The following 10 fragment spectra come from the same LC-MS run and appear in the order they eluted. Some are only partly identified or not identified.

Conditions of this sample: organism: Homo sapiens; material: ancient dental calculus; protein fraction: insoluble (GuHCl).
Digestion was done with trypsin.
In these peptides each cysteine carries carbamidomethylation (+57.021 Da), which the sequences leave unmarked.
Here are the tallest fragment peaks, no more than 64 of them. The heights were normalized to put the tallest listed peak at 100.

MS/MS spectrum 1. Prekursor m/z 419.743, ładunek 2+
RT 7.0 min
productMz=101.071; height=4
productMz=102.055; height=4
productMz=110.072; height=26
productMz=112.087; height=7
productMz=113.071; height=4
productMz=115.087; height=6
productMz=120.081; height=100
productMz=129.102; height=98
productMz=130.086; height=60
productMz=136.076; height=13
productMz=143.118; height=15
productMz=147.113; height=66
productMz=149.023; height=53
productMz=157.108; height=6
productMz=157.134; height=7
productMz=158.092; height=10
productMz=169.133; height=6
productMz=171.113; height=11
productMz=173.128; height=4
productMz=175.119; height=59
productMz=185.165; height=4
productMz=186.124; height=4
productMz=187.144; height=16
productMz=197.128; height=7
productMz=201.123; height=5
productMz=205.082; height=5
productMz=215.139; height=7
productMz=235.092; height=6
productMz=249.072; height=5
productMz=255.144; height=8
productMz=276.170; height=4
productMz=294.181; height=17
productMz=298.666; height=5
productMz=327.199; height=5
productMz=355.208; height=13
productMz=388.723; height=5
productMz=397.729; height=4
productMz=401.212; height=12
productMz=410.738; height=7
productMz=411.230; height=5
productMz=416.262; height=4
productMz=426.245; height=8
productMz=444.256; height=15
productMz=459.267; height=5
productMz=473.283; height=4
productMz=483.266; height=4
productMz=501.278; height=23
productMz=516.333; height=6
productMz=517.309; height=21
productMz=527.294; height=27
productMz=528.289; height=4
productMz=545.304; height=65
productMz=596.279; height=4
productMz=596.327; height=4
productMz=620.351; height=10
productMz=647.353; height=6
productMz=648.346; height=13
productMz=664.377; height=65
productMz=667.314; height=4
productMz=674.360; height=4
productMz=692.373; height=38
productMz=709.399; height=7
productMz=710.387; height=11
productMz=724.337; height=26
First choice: RVSTTFK
Confidence in the match: 0.85
Observed mass: 837.471 Da
Annotated peaks:
- 147.113: y1 +K
- 294.181: y2 +F
- 444.256: b4
- 545.304: b5 +T
- 692.373: b6 +F
- 129.102: y1-H2O
- 130.086: y1-NH3
- 276.170: y2-H2O
- 426.245: b4-H2O
- 527.294: b5-H2O
- 674.360: b6-H2O
- 416.262: a4
- 517.309: a5
- 664.377: a6
- 410.738: precursor-H2O²⁺
- 411.230: precursor-NH3²⁺
- 112.087: Imm-R-NH3
- 120.081: Imm-F

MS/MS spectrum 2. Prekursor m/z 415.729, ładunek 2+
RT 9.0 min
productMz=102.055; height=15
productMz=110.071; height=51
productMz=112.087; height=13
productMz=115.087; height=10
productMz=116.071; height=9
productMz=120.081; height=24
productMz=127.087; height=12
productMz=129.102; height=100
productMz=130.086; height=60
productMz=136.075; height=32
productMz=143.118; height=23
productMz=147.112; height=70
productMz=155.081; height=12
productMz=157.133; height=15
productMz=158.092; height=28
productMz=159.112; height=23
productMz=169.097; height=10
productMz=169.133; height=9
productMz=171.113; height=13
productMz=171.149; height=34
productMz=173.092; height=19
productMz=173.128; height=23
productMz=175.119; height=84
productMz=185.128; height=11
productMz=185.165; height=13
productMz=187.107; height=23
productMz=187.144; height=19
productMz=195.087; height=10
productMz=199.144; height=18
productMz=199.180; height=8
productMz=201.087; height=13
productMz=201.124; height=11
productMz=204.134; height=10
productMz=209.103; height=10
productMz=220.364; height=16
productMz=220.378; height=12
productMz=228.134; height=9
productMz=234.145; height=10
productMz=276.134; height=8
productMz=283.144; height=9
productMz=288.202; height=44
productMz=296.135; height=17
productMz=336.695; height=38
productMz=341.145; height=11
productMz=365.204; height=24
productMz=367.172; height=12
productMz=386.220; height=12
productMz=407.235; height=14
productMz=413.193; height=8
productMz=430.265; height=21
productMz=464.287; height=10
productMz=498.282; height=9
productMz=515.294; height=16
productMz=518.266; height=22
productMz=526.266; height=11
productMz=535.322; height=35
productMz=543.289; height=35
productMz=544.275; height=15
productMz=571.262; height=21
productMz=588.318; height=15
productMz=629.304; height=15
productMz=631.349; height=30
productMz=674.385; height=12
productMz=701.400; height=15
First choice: TGHAFGIK
Confidence in the match: 0.99
Observed mass: 829.443 Da
Annotated peaks:
- 147.112: y1 +K
- 464.287: y4 +FGI
- 535.322: y5 +A
- 336.695: y6²⁺ +H
- 365.204: y7²⁺ +G
- 296.135: b3 +TGH
- 367.172: b4 +A
- 571.262: b6 +FG
- 129.102: y1-H2O
- 130.086: y1-NH3
- 276.134: int. AFG
- 413.193: int. GHAF
- 110.071: Imm-H
- 120.081: Imm-F

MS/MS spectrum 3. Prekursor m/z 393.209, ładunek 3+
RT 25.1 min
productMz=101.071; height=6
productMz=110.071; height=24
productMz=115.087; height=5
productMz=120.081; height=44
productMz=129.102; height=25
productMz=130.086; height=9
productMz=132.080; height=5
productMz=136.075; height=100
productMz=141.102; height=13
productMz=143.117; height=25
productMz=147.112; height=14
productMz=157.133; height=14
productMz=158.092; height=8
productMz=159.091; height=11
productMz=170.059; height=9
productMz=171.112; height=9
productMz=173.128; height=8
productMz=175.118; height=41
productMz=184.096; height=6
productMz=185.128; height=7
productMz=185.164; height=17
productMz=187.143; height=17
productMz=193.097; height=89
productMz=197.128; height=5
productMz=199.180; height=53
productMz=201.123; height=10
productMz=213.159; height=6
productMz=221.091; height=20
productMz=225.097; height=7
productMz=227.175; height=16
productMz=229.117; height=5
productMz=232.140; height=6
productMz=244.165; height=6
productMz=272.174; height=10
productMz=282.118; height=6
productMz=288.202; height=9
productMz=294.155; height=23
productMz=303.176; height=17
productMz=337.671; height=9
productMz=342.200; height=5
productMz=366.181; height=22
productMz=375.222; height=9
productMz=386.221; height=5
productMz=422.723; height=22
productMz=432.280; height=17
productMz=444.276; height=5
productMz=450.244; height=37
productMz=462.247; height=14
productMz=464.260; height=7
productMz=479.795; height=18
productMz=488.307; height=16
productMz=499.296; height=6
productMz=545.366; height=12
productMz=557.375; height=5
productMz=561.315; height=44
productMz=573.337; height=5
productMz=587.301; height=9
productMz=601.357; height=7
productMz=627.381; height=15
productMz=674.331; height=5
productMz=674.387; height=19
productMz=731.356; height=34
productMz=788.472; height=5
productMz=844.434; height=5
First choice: GYLLGSHFAGR
Confidence in the match: 0.50
Competing matches: GYILGSHFAGR (0.50)
Mass alone cannot separate the I and L versions.
Observed mass: 1176.605 Da
Annotated peaks for the leading candidate:
- 175.118: y1 +R
- 232.140: y2 +G
- 303.176: y3 +A
- 450.244: y4 +F
- 587.301: y5 +H
- 294.155: y5²⁺
- 674.331: y6 +S
- 337.671: y6²⁺
- 731.356: y7 +G
- 366.181: y7²⁺
- 844.434: y8 +L
- 422.723: y8²⁺
- 221.091: b2 +GY
- 158.092: y1-NH3
- 193.097: a2
- 143.117: int. LG-CO
- 171.112: int. LG
- 199.180: int. LL-CO
- 225.097: int. SH
- 227.175: int. LL
- 282.118: int. GSH
- 110.071: Imm-H
- 120.081: Imm-F
- 136.075: Imm-Y

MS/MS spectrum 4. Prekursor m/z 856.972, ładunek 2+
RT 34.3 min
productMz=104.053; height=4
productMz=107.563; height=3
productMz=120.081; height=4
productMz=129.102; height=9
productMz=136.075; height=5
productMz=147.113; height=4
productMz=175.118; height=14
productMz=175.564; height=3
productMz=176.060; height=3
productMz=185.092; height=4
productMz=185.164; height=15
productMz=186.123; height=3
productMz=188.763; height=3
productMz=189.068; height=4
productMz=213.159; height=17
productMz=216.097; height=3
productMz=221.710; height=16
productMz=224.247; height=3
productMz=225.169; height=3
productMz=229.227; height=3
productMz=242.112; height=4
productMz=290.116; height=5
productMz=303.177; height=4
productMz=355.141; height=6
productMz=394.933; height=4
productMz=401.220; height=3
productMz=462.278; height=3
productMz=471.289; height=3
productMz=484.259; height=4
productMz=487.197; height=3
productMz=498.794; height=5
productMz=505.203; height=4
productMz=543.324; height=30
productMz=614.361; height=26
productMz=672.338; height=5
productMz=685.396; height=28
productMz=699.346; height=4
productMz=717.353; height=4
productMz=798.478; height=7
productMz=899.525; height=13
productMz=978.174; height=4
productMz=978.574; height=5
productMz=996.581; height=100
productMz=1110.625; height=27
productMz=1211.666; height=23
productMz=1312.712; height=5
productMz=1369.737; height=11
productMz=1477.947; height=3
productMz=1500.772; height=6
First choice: VLMGTTNPTLAAPGTIR
Confidence in the match: 0.99
Observed mass: 1711.929 Da
Annotated peaks:
- 175.118: y1 +R
- 543.324: y5
- 614.361: y6 +A
- 685.396: y7 +A
- 798.478: y8 +L
- 899.525: y9 +T
- 996.581: y10 +P
- 498.794: y10²⁺
- 1110.625: y11 +N
- 1211.666: y12 +T
- 1312.712: y13 +T
- 1369.737: y14 +G
- 1500.772: y15 +M
- 213.159: b2 +VL
- 401.220: b4 +MG
- 717.353: b7 +TTN
- 978.574: y10-H2O
- 484.259: b5-H2O
- 699.346: b7-H2O
- 185.164: a2
- 189.068: int. MG
- 216.097: int. TN
- 290.116: int. MGT
- 104.053: Imm-M

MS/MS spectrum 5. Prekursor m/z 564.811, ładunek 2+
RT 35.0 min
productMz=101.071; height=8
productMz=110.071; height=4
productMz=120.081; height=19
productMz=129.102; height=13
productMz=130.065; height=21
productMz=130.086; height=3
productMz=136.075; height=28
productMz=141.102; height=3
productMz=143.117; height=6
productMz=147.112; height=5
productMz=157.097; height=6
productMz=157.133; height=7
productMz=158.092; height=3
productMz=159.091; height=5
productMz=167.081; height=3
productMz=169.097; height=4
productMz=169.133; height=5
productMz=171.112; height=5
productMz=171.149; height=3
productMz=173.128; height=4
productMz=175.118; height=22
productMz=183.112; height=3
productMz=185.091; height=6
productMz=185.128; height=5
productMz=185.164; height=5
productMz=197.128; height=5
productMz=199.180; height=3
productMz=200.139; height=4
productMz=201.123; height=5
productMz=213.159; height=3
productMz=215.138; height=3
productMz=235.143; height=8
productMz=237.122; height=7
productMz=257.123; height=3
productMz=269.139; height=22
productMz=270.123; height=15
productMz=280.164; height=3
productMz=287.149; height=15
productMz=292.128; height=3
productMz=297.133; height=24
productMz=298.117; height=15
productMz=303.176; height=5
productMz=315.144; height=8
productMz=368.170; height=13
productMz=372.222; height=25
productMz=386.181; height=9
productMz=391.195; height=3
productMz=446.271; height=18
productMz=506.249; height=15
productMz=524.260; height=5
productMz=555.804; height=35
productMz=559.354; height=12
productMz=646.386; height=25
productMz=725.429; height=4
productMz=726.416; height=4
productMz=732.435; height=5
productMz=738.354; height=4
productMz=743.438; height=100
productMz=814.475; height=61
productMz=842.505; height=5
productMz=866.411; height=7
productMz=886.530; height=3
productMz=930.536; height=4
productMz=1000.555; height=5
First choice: QWAPSLGLTR
Confidence in the match: 0.99
Observed mass: 1127.607 Da
Annotated peaks:
- 175.118: y1 +R
- 446.271: y4 +GLT
- 559.354: y5 +L
- 646.386: y6 +S
- 743.438: y7 +P
- 372.222: y7²⁺
- 814.475: y8 +A
- 1000.555: y9 +W
- 315.144: b2 +QW
- 386.181: b3 +A
- 158.092: y1-NH3
- 725.429: y7-H2O
- 726.416: y7-NH3
- 297.133: b2-H2O
- 298.117: b2-NH3
- 368.170: b3-H2O
- 101.071: a1
- 287.149: a2
- 555.804: precursor-H2O²⁺
- 141.102: int. AP-CO
- 143.117: int. LG-CO
- 157.097: int. PS-CO
- 167.081: int. PS-H2O
- 169.097: int. AP
- 171.112: int. LG
- 173.128: int. SL-CO
- 183.112: int. SL-H2O
- 185.091: int. PS
- 197.128: int. LT-H2O
- 201.123: int. SL
- 215.138: int. LT
- 159.091: Imm-W

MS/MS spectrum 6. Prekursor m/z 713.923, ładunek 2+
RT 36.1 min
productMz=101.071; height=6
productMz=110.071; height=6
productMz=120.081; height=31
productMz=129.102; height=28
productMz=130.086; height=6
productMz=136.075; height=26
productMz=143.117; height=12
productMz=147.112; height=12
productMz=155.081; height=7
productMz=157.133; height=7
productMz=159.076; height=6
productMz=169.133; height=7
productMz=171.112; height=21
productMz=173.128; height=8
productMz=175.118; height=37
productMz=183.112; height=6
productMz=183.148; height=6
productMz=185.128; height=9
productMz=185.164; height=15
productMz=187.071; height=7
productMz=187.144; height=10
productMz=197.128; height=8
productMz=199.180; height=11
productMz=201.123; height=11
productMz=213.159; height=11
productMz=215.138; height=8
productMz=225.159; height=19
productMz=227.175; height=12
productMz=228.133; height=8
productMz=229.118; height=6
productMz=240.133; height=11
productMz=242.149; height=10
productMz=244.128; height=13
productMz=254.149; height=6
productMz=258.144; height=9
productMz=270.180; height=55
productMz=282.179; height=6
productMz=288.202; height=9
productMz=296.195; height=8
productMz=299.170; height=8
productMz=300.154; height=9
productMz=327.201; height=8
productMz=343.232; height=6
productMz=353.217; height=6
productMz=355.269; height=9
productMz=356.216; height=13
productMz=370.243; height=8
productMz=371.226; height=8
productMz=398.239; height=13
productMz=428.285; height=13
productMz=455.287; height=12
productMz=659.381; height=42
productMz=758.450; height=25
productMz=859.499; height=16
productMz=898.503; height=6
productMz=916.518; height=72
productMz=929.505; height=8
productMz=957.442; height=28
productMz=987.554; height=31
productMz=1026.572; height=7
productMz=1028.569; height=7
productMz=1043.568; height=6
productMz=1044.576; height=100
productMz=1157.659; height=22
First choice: LGVLGAGTVGSQVIR
Confidence in the match: 0.99
Observed mass: 1425.831 Da
Annotated peaks:
- 175.118: y1 +R
- 288.202: y2 +I
- 659.381: y6
- 758.450: y7 +V
- 859.499: y8 +T
- 916.518: y9 +G
- 987.554: y10 +A
- 1044.576: y11 +G
- 1157.659: y12 +L
- 171.112: b2 +LG
- 270.180: b3 +V
- 370.243: y3-NH3
- 898.503: y9-H2O
- 1026.572: y11-H2O
- 143.117: a2
- 159.076: int. GT
- 173.128: int. TV-CO
- 183.112: int. TV-H2O
- 185.164: int. VL-CO
- 201.123: int. TV
- 213.159: int. VL
- 228.133: int. QV
- 240.133: int. GTV-H2O
- 242.149: int. LGA
- 244.128: int. VGS
- 258.144: int. GTV
- 299.170: int. LGAG
- 327.201: int. GVLG
- 101.071: Imm-Q

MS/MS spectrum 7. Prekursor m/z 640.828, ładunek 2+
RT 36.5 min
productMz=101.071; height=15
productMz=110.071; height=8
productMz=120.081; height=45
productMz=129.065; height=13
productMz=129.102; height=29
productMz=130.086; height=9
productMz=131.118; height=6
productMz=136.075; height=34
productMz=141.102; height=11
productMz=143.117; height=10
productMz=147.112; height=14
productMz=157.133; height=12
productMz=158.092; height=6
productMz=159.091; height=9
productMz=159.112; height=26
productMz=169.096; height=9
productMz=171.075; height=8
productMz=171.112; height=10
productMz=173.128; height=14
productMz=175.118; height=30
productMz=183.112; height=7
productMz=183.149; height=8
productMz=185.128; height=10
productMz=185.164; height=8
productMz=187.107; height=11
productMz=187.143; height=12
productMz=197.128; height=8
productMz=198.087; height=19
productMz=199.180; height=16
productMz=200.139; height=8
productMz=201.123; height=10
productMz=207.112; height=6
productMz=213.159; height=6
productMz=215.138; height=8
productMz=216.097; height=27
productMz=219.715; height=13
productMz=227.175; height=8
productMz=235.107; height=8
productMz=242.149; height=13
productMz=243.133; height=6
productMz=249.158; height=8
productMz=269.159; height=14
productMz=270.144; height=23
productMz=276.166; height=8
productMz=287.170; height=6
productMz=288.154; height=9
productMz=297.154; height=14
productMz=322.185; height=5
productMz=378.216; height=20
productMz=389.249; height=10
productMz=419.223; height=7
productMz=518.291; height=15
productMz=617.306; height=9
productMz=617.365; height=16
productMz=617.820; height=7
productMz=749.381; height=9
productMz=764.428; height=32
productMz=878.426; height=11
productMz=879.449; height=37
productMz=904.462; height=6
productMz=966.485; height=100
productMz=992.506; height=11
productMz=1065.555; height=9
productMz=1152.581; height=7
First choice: GASVSDFVEITR
Confidence in the match: 0.99
Observed mass: 1279.641 Da
Annotated peaks:
- 175.118: y1 +R
- 276.166: y2 +T
- 389.249: y3 +I
- 518.291: y4 +E
- 617.365: y5 +V
- 764.428: y6 +F
- 879.449: y7 +D
- 966.485: y8 +S
- 1065.555: y9 +V
- 1152.581: y10 +S
- 129.065: b2 +GA
- 216.097: b3 +S
- 158.092: y1-NH3
- 198.087: b3-H2O
- 297.154: b4-H2O
- 101.071: a2
- 159.112: int. SV-CO
- 169.096: int. SV-H2O
- 187.107: int. SV
- 187.143: int. IT-CO
- 197.128: int. IT-H2O
- 215.138: int. IT
- 243.133: int. EI
- 120.081: Imm-F

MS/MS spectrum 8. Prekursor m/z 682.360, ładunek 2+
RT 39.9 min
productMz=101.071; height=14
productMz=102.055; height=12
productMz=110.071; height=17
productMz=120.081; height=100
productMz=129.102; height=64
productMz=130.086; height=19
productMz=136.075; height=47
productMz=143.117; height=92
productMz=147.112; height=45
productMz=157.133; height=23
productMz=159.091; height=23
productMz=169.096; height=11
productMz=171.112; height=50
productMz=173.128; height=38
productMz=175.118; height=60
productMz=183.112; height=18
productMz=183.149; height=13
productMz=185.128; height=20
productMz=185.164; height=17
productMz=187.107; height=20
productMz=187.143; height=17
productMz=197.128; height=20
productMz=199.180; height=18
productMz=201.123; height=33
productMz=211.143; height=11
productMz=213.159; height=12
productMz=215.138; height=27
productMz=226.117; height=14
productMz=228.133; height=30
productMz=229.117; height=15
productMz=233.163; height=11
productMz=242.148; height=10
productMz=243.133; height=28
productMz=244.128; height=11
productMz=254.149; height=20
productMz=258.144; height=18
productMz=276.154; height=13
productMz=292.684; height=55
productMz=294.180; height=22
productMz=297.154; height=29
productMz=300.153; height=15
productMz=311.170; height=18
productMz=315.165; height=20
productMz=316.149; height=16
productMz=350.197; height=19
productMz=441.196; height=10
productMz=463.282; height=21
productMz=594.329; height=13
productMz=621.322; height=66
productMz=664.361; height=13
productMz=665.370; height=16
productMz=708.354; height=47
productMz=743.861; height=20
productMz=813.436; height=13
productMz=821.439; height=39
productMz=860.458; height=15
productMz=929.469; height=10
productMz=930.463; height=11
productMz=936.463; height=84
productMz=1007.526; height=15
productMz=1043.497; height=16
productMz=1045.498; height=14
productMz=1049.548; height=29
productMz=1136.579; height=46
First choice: AGVSIDLSPTEFK
Confidence in the match: 0.99
Observed mass: 1362.705 Da
Annotated peaks:
- 147.112: y1 +K
- 294.180: y2 +F
- 621.322: y5 +PTE
- 708.354: y6 +S
- 821.439: y7 +L
- 936.463: y8 +D
- 1049.548: y9 +I
- 1136.579: y10 +S
- 228.133: b3 +AGV
- 315.165: b4 +S
- 129.102: y1-H2O
- 130.086: y1-NH3
- 297.154: b4-H2O
- 101.071: a2
- 226.117: int. GVS-H2O
- 244.128: int. GVS
- 316.149: int. SID
- 102.055: Imm-E
- 120.081: Imm-F

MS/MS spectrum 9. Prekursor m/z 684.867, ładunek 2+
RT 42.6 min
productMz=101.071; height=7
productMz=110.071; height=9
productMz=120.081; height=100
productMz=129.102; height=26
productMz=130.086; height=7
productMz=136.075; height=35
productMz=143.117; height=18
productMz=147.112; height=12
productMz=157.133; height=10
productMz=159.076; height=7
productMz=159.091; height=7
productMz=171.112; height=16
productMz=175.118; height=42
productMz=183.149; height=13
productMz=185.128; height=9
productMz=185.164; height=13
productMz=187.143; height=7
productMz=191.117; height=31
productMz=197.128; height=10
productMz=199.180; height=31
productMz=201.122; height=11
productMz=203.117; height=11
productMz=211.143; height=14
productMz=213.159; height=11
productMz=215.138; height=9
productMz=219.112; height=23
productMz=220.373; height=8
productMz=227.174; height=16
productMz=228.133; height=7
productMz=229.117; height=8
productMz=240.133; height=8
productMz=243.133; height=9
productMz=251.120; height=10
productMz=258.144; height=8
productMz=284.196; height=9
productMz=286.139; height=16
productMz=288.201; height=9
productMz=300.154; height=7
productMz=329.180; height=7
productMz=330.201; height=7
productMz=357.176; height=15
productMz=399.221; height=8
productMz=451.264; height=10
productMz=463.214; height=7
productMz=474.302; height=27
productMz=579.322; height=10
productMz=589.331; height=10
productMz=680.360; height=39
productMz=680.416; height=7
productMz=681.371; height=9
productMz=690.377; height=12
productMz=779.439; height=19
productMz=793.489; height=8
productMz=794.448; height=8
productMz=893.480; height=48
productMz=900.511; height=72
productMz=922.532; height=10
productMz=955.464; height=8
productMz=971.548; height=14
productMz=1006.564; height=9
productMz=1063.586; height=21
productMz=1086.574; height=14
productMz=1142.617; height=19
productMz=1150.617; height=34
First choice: FASGLNVTQYLR
Confidence in the match: 0.99
Observed mass: 1367.719 Da
Annotated peaks:
- 175.118: y1 +R
- 288.201: y2 +L
- 451.264: y3 +Y
- 579.322: y4 +Q
- 779.439: y6 +VT
- 893.480: y7 +N
- 1006.564: y8 +L
- 1063.586: y9 +G
- 1150.617: y10 +S
- 219.112: b2 +FA
- 191.117: a2
- 143.117: int. GL-CO
- 159.076: int. AS
- 171.112: int. GL
- 201.122: int. VT
- 228.133: int. LN
- 240.133: int. SGL-H2O
- 258.144: int. SGL
- 329.180: int. VTQ
- 101.071: Imm-Q
- 120.081: Imm-F
- 136.075: Imm-Y

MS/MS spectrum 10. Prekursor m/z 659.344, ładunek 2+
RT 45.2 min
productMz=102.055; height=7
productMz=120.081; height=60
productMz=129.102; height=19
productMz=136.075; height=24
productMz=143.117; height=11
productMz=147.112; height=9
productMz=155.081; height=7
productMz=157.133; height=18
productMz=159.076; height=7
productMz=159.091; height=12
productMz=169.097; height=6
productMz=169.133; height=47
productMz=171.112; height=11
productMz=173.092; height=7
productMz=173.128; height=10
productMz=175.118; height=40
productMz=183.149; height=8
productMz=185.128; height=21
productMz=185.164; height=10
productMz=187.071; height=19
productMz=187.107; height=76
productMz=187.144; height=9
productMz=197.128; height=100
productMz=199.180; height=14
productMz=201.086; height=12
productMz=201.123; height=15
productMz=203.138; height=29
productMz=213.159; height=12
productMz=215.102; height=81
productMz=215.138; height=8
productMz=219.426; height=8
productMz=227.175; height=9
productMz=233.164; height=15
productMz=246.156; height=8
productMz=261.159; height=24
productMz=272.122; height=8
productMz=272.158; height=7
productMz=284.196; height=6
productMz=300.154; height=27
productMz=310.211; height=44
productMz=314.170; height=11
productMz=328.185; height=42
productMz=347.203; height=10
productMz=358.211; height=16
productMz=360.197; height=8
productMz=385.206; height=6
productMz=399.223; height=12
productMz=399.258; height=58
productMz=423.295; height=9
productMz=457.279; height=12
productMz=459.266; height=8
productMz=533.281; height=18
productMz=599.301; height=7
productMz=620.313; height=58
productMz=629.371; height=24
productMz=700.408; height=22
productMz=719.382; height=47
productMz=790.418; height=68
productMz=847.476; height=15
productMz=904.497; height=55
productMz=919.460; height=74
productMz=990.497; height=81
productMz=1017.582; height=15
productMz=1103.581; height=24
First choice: DVLAEAVSWTAR
Confidence in the match: 0.99
Observed mass: 1316.673 Da
Annotated peaks:
- 175.118: y1 +R
- 246.156: y2 +A
- 347.203: y3 +T
- 533.281: y4 +W
- 620.313: y5 +S
- 719.382: y6 +V
- 360.197: y6²⁺
- 790.418: y7 +A
- 919.460: y8 +E
- 990.497: y9 +A
- 1103.581: y10 +L
- 215.102: b2 +DV
- 328.185: b3 +L
- 399.223: b4 +A
- 599.301: b6 +EA
- 187.107: a2
- 143.117: int. AV-CO
- 155.081: int. TA-H2O
- 157.133: int. LA-CO
- 171.112: int. AV
- 173.092: int. TA
- 185.128: int. LA
- 185.164: int. VL-CO
- 201.086: int. AE
- 213.159: int. VL
- 272.122: int. AEA
- 284.196: int. VLA
- 300.154: int. EAV
- 314.170: int. LAE
- 385.206: int. LAEA
- 102.055: Imm-E
- 159.091: Imm-W